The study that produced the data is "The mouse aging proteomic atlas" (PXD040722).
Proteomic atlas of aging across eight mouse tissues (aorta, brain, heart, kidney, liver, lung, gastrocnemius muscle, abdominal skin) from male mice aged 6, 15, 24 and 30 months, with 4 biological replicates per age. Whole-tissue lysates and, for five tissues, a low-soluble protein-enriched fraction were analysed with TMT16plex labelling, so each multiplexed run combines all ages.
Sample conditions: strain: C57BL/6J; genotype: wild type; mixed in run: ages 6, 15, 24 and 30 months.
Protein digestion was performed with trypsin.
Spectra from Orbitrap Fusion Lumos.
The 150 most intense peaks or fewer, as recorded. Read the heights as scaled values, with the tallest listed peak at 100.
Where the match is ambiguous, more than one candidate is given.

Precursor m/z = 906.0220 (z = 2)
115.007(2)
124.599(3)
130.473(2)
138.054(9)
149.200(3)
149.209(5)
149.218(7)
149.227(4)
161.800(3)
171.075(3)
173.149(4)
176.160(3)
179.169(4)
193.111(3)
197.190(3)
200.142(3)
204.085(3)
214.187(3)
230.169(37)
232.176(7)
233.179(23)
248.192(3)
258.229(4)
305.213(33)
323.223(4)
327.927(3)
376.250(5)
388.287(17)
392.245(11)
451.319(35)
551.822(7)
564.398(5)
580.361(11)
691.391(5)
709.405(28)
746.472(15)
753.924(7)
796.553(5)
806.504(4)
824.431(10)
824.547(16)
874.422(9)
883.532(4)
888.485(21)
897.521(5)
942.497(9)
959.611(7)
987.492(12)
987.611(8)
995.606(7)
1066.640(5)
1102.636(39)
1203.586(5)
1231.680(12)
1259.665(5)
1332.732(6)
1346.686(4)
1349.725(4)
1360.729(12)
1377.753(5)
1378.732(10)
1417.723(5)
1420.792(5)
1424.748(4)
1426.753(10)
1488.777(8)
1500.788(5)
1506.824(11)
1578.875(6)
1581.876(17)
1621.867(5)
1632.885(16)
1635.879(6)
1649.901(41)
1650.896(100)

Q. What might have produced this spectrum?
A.
#1 [+304.2071]-SK[+304.2071]YDEEK[+304.2071] (prob. 99%)

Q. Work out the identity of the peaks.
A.
y1	451.32
y2	580.36
y3	709.41
y4	824.43
y5	987.49
b1	392.25
b2	824.55
b3	987.61
b4	1102.64
b4++	551.82
b5	1231.68
b6	1360.73
y3-H2O	691.39
a2	796.55
a3	959.61
a6	1332.73
tag ion	305.21